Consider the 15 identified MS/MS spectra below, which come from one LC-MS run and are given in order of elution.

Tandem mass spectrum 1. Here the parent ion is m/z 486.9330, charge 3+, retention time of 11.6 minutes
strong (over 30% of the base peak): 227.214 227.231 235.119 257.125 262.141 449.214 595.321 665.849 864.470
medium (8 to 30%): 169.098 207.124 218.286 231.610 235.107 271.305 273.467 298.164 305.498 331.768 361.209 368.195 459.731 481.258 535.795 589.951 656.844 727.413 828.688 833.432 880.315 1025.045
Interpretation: KGAQLQTHPHVDK
Chance of being right: 0.99
Close rivals: none found
Fragment matches:
  595.321 y5
  235.119 internal HP
  665.849 y12²⁺
  262.141 y2
  864.470 b8
  257.125 internal GAQ
  449.214 internal PHVD
  207.124 internal HP-CO
  298.164 y5²⁺
  727.413 b7
  656.844 b12²⁺
  833.432 y7
  361.209 y3
  368.195 b4-NH3
  169.098 b2-NH3

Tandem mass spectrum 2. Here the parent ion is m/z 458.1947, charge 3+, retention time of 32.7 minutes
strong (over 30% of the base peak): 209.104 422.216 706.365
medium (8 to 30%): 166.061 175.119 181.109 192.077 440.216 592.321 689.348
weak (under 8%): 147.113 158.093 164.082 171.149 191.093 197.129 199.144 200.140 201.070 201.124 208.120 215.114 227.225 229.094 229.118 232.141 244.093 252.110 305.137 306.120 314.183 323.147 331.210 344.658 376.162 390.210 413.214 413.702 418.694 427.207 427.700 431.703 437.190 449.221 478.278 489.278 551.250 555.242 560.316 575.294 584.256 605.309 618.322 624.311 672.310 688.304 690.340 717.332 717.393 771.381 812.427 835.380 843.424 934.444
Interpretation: MDQYFHQM[Oxidation]EK
Chance of being right: 0.90
Close rivals: none found
Fragment matches:
  688.304 y5
  147.113 y1
  624.311 y5-CH4SO
  771.381 y6-CH4SO
  934.444 y7-CH4SO
  555.242 y8-NH3²⁺
  835.380 y6
  551.250 y4
  344.658 y5²⁺

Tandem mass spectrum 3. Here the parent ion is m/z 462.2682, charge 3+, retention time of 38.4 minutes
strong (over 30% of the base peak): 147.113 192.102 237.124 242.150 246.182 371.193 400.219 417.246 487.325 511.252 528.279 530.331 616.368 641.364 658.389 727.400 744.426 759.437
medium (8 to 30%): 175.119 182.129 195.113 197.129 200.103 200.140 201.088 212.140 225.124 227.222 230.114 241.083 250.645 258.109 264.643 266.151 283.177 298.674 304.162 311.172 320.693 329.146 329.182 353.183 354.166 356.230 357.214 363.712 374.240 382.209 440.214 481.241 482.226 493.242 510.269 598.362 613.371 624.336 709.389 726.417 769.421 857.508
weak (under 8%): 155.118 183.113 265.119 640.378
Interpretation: KAEAQLQELQVK
Chance of being right: 0.90
Close rivals: none found
Fragment matches:
  528.279 b5
  616.368 y5
  727.400 y6-NH3
  511.252 b5-NH3
  400.219 b4
  487.325 y4
  641.364 b6
  371.193 internal LQE
  242.150 internal QL
  744.426 y6
  246.182 y2
  147.113 y1
  192.102 b4-NH3²⁺
  357.214 y3-NH3
  353.183 internal LQE-H2O
  311.172 b3-H2O
  329.182 b3
  374.240 y3
  356.230 y3-H2O
  200.140 b2
  264.643 b5²⁺
  598.362 y5-H2O
  363.712 y6-H2O²⁺
  510.269 b5-H2O
  769.421 b7
  624.336 b6-NH3
  200.103 internal AQ
  857.508 y7
  230.114 internal QE-CO
  382.209 b4-H2O
  613.371 a6
  258.109 internal QE
  329.146 internal EAQ
  182.129 b2-H2O
  201.088 internal AE
  726.417 y6-H2O
  183.113 b2-NH3

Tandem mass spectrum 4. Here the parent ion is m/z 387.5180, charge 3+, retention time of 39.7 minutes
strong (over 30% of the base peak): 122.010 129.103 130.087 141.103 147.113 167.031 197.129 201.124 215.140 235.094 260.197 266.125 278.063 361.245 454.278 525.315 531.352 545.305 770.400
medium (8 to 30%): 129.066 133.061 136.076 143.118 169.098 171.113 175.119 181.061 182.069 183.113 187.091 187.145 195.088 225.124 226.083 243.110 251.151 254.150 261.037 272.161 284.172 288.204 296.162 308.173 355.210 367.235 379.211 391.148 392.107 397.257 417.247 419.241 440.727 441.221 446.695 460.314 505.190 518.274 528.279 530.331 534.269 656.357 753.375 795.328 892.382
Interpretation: LC[+45.9877]QNMAGHLK
Chance of being right: 0.90
Close rivals: none found
Fragment matches:
  147.113 y1
  525.315 y5
  454.278 y4
  260.197 y2
  770.400 y7
  129.103 y1-H2O
  130.087 y1-NH3
  235.094 a2
  266.125 internal AGH
  656.357 y6
  308.173 internal GHL
  441.221 y8-NH3²⁺
  392.107 internal C[+45.9877]QN
  379.211 internal AGHL
  505.190 b4
  397.257 y3
  391.148 b3
  753.375 y7-NH3

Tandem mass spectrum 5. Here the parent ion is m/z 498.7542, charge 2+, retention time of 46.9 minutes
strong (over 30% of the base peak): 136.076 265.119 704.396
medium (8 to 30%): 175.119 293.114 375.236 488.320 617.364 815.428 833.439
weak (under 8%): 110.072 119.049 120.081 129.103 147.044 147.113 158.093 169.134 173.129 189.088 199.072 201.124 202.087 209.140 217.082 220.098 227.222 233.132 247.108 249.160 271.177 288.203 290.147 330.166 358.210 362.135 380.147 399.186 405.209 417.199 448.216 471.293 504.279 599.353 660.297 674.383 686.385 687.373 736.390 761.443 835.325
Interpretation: YESELSIR
Chance of being right: 0.95
Close rivals: YESELSLR (0.05)
Fragment matches for the leading candidate:
  136.076 imm(Y)
  704.396 y6
  265.119 a2
  833.439 y7
  488.320 y4
  293.114 b2
  175.119 y1
  815.428 y7-H2O
  375.236 y3
  617.364 y5
  217.082 internal ES
  686.385 y6-H2O
  358.210 y3-NH3
  271.177 y2-NH3
  201.124 internal LS
  599.353 y5-H2O
  288.203 y2
  417.199 internal SELS
  158.093 y1-NH3
  380.147 b3
  189.088 internal ES-CO
  330.166 internal SEL
  362.135 b3-H2O
  173.129 internal LS-CO
  471.293 y4-NH3
  199.072 internal ES-H2O
  687.373 y6-NH3

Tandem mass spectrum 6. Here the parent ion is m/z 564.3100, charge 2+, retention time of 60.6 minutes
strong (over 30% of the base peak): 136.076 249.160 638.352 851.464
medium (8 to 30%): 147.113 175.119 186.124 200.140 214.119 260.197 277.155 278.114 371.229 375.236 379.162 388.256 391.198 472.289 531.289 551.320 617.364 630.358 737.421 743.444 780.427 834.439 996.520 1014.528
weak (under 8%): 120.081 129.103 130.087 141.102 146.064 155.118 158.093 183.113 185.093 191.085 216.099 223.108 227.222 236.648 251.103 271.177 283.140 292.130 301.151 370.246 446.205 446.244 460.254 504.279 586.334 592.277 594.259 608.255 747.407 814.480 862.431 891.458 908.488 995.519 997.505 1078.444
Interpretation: LYNVSYQLK
Chance of being right: 0.99
Close rivals: none found
Fragment matches:
  136.076 imm(Y)
  249.160 a2
  851.464 y7
  638.352 y5
  277.155 b2
  737.421 y6
  1014.528 y8
  379.162 internal SYQ
  186.124 internal NV-CO
  551.320 y4
  391.198 b3
  388.256 y3
  260.197 y2
  214.119 internal NV
  278.114 internal YN
  834.439 y7-NH3
  996.520 y8-H2O
  147.113 y1
  371.229 y3-NH3
  129.103 y1-H2O
  292.130 internal YQ
  997.505 y8-NH3
  370.246 y3-H2O
  283.140 internal NVS-H2O
  130.087 y1-NH3
  223.108 internal SY-CO
  251.103 internal SY
  301.151 internal NVS
Further peaks fit a co-eluting peptide: MSQYLESLR, charge 2, m/z 563.78; its peaks: y1 175.119, y3 375.236, y4 504.279, y5 617.364, y6 780.427, y7 908.488, y8 995.519

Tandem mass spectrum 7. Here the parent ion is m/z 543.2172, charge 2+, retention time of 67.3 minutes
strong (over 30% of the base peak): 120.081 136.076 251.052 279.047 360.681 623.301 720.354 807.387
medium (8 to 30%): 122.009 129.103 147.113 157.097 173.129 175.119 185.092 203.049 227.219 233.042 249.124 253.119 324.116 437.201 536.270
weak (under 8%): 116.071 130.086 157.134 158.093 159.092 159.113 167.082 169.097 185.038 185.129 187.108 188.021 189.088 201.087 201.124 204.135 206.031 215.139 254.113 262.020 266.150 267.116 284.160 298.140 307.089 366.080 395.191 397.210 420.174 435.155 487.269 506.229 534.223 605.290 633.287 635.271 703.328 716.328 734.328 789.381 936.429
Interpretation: C[+45.9877]ESPSVLC[+45.9877]R
Chance of being right: 0.90
Close rivals: none found
Fragment matches:
  720.354 y6
  807.387 y7
  251.052 a2
  623.301 y5
  279.047 b2
  360.681 y6²⁺
  437.201 y3
  185.092 internal SP
  175.119 y1
  536.270 y4
  122.009 a1
  157.097 internal SP-CO
  324.116 y2
  395.191 y7-H2O²⁺
  266.150 internal PSV-H2O
  167.082 internal SP-H2O
  605.290 y5-H2O
  366.080 b3
  284.160 internal PSV
  703.328 y6-NH3
  420.174 y3-NH3
  936.429 y8
  159.113 internal SV-CO
  307.089 y2-NH3
  169.097 internal SV-H2O
  187.108 internal SV
  789.381 y7-H2O
  158.093 y1-NH3

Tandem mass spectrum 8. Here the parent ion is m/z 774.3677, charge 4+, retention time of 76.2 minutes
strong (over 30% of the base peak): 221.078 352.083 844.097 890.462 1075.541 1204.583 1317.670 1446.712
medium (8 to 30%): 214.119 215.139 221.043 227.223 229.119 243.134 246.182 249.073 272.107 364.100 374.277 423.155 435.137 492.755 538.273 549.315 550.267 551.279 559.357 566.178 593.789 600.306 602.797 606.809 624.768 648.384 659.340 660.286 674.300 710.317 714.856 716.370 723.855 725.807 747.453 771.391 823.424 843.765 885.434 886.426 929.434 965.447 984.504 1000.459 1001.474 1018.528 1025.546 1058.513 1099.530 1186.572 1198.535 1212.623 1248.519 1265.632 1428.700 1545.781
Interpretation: MAC[+45.9877]VDPSTKDELNVVEIEGQDSEGQKVK
Chance of being right: 0.90
Close rivals: none found
Fragment matches:
  1075.541 y10
  1204.583 y11
  352.083 b3
  1446.712 y13
  221.078 internal C[+45.9877]V-CO
  1317.670 y12
  844.097 y23³⁺ iso1
  890.462 y8
  364.100 internal C[+45.9877]VD
  659.340 y12²⁺
  559.357 y5
  229.119 internal VE
  1545.781 y14
  538.273 y10²⁺
  602.797 y11²⁺
  249.073 internal C[+45.9877]V
  1186.572 y11-H2O
  843.765 y23³⁺
  246.182 y2
  723.855 y13²⁺
  435.137 internal AC[+45.9877]VD
  215.139 internal EL-CO
  1428.700 y13-H2O
  374.277 y3
  714.856 y13-H2O²⁺
  221.043 internal AC[+45.9877]
  566.178 b5
  1018.528 y9
  243.134 internal EL
  725.807 b13²⁺
  593.789 y11-H2O²⁺
  214.119 internal NV

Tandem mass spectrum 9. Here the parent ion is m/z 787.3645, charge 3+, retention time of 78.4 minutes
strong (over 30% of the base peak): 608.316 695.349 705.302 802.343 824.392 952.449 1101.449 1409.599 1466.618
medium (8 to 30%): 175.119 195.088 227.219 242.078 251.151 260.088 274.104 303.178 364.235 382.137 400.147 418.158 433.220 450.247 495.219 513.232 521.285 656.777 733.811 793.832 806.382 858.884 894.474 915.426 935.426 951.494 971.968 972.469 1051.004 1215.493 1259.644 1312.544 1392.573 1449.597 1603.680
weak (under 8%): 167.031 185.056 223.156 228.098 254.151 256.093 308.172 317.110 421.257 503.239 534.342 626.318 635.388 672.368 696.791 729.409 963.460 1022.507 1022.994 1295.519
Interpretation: GSDGTLLLHGPPNC[+45.9877]QESSAFQR
Chance of being right: 0.90
Close rivals: none found
Fragment matches:
  695.349 y6
  824.392 y7
  1466.618 y13
  608.316 y5
  705.302 y12²⁺
  1409.599 y12
  802.343 y14²⁺
  952.449 y8
  1101.449 y9
  1312.544 y11
  242.078 b3-H2O
  175.119 y1
  521.285 y4
  400.147 b5-H2O
  972.469 y17²⁺ iso1
  450.247 y3
  513.232 b6-H2O
  935.426 y8-NH3
  858.884 y15²⁺
  1215.493 y10
  251.151 internal LH
  951.494 b10
  971.968 y17²⁺
  915.426 y16²⁺
  1449.597 y13-NH3
  1603.680 y14
  364.235 internal LLH
  260.088 b3
  433.220 y3-NH3
  195.088 internal HG
  1259.644 b13
  806.382 y7-H2O
  303.178 y2
  733.811 y13²⁺
  274.104 internal DGT
  656.777 y11²⁺
  793.832 y14-NH3²⁺
  1392.573 y12-NH3
  894.474 b9
  1051.004 y19²⁺
  418.158 b5
  696.791 y12-NH3²⁺
  308.172 internal LHG
  256.093 internal DGT-H2O
  317.110 b4
  626.318 b7-H2O
  421.257 internal LLHG
  963.460 y17-NH3²⁺
  223.156 internal LH-CO
  1295.519 y11-NH3

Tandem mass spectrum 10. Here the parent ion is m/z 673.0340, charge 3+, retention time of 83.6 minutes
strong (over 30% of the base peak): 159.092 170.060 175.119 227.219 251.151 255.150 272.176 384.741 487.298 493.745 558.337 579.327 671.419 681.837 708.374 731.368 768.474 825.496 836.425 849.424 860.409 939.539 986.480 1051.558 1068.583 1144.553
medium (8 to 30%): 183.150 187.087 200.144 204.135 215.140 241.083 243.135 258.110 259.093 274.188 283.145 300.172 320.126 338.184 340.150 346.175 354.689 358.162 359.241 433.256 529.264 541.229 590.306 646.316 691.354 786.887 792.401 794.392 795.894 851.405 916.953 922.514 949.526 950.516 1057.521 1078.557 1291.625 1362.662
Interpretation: IHSLQEQLENGPIAQLAR
Chance of being right: 0.99
Close rivals: none found
Fragment matches:
  558.337 y5
  939.539 y9
  768.474 y7
  825.496 y8
  836.425 b7
  384.741 y7²⁺
  579.327 b5
  671.419 y6
  251.151 b2
  1068.583 y10
  1051.558 y10-NH3
  708.374 b6
  175.119 y1
  487.298 y4
  922.514 y9-NH3
  243.135 internal LE
  338.184 b3
  215.140 internal LE-CO
  354.689 b6²⁺
  433.256 b4-H2O
  346.175 b6-NH3²⁺
  1078.557 b9
  359.241 y3
  258.110 internal QE
Further peaks fit a co-eluting peptide: WLEEVAFSAHGTTGFNPR, charge 3, m/z 673.66; its peaks: b2 300.172, y5 590.306, y6 691.354, y7 792.401, y8 849.424, y9 986.480, y10 1057.521, y11 1144.553, y12 1291.625, y13 1362.662

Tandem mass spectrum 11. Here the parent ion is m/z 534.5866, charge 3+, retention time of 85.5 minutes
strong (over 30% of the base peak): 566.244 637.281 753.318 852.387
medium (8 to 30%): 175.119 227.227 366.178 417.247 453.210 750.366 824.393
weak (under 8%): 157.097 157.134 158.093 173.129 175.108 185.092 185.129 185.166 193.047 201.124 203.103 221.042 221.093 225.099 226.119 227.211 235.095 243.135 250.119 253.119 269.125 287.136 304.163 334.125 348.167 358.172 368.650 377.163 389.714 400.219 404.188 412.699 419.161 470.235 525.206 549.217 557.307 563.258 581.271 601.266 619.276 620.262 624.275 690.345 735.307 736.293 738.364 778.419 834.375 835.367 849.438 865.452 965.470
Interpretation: DLHSQGDVIAC[+45.9877]LER
Chance of being right: 0.90
Close rivals: none found
Fragment matches:
  637.281 y5
  753.318 b7
  566.244 y4
  852.387 b8
  750.366 y6
  175.119 y1
  366.178 b3
  824.393 a8
  417.247 y3
  453.210 b4
  581.271 b5
  201.124 a2
  304.163 y2
  834.375 b8-H2O
  735.307 b7-H2O
  377.163 b7²⁺
  287.136 y2-NH3
  221.042 internal AC[+45.9877]
  193.047 internal AC[+45.9877]-CO
  185.129 internal IA
  334.125 internal IAC[+45.9877]
  157.134 internal IA-CO
  736.293 b7-NH3
  563.258 b5-H2O
  965.470 b9
  400.219 y3-NH3
  368.650 b7-NH3²⁺
  243.135 internal LE
  619.276 y5-H2O
  849.438 y7
  348.167 b3-H2O
  549.217 y4-NH3
  225.099 internal HS
  158.093 y1-NH3
  835.367 b8-NH3

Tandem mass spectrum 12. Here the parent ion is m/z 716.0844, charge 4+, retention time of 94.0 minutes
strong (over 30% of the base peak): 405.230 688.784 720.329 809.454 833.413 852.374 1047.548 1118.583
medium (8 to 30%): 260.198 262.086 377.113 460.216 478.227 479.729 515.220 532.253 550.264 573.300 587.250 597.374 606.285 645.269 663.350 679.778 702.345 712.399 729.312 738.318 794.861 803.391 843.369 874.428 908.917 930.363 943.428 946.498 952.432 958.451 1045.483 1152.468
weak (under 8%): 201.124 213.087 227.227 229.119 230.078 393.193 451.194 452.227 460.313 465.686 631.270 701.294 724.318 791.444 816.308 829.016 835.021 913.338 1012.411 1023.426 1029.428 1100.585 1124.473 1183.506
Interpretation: RSTDIETAC[+45.9877]EHSVLDLSC[+45.9877]PDHTVIK
Chance of being right: 0.90
Close rivals: none found
Fragment matches:
  852.374 b15²⁺
  809.454 y7
  688.784 b12²⁺
  405.230 y7²⁺
  729.312 b13-H2O²⁺
  1152.468 b10
  943.428 b17-H2O²⁺
  645.269 b11²⁺
  460.216 b4
  738.318 b13²⁺
  679.778 b12-H2O²⁺
  794.861 b14²⁺
  702.345 b6
  958.451 y8
  1045.483 y9
  597.374 y5
  573.300 b5
  550.264 internal PDHTV
  843.369 b15-H2O²⁺
  874.428 b8
  908.917 b16²⁺
  606.285 b16³⁺
  712.399 y6
  479.729 y8²⁺
  260.198 y2
  663.350 internal PDHTVI
  952.432 b17²⁺
  803.391 b7
  1023.426 b9
  201.124 internal LS
  1124.473 a10
  213.087 internal PD
  460.313 y4
  791.444 y7-H2O
  835.021 b22³⁺
  451.194 internal PDHT
  393.193 b7-H2O²⁺
  229.119 internal DI
Further peaks fit a co-eluting peptide: NM[Oxidation]DPLNDNVATLLNQSTDR, charge 3, m/z 716.34; its peaks: b2 262.086, b3 377.113, y4 478.227, b5 587.250, b6 701.294, y6 720.329, y7 833.413, b8 930.363, y8 946.498, b9 1029.428, y9 1047.548, y10 1118.583

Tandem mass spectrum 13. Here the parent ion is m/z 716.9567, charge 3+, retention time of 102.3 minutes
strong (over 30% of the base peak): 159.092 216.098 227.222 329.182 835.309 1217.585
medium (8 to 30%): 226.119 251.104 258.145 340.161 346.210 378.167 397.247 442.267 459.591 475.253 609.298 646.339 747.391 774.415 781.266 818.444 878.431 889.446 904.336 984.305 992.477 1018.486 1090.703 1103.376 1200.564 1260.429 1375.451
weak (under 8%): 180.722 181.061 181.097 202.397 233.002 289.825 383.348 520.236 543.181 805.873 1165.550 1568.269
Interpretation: C[+45.9877]REPSTDC[+45.9877]FEDWLEAQK
Chance of being right: 0.90
Close rivals: none found
Fragment matches:
  329.182 y3-NH3
  835.309 b7
  159.092 imm(W)
  984.305 b8
  889.446 y7
  1375.451 b11
  475.253 y4
  774.415 y6
  781.266 b12²⁺
  258.145 y2-NH3
  1018.486 y8
  346.210 y3
  1260.429 b10
  1165.550 y9

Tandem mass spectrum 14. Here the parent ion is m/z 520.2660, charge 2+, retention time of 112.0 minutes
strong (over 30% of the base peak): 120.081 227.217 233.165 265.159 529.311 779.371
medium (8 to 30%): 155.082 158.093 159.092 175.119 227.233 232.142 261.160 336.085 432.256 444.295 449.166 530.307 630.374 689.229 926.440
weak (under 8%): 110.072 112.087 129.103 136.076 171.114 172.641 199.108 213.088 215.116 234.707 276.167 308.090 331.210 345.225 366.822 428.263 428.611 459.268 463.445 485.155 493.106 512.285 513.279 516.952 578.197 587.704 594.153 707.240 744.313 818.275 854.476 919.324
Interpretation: LFC[+45.9877]WIVGR
Chance of being right: 0.90
Close rivals: none found
Fragment matches:
  120.081 imm(F)
  779.371 y6
  233.165 a2
  630.374 y5
  926.440 y7
  444.295 y4
  261.160 b2
  175.119 y1
  336.085 internal C[+45.9877]W
  159.092 imm(W)
  158.093 y1-NH3
  449.166 internal C[+45.9877]WI
  232.142 y2
  331.210 y3
  308.090 internal C[+45.9877]W-CO
  215.116 y2-NH3
  112.087 imm(R-NH3)

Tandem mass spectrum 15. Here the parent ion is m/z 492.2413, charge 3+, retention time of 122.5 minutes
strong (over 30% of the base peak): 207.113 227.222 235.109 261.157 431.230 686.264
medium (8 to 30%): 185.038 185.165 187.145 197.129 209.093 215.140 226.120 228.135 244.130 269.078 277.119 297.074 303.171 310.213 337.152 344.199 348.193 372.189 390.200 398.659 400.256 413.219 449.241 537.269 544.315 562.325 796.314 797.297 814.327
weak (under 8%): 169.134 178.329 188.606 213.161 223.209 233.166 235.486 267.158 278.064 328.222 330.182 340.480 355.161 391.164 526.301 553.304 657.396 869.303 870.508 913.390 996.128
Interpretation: SFLTLVQC[+45.9877]FENK
Chance of being right: 0.90
Close rivals: none found
Fragment matches:
  207.113 a2
  431.230 b4-H2O
  686.264 y5
  235.109 b2
  261.157 y2
  797.297 y6-NH3
  537.269 y4
  544.315 b5-H2O
  348.193 b3
  372.189 y3-H2O
  269.078 internal C[+45.9877]F-CO
  215.140 internal LT
  449.241 b4
  187.145 internal LT-CO
  244.130 y2-NH3
  390.200 y3
  197.129 internal LT-H2O
  310.213 internal LTL-H2O
  277.119 internal FE
  814.327 y6
  297.074 internal C[+45.9877]F
  185.165 internal LV-CO
  562.325 b5
  796.314 y6-H2O
  398.659 y6-H2O²⁺
  228.135 internal VQ
  913.390 y7
  213.161 internal LV
  328.222 internal LTL
  278.064 internal QC[+45.9877]
  391.164 internal FEN
  330.182 b3-H2O

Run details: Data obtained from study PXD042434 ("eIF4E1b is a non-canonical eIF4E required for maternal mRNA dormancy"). Biological source: Danio rerio. The protease here was trypsin. Ion dissociation was performed by HCD.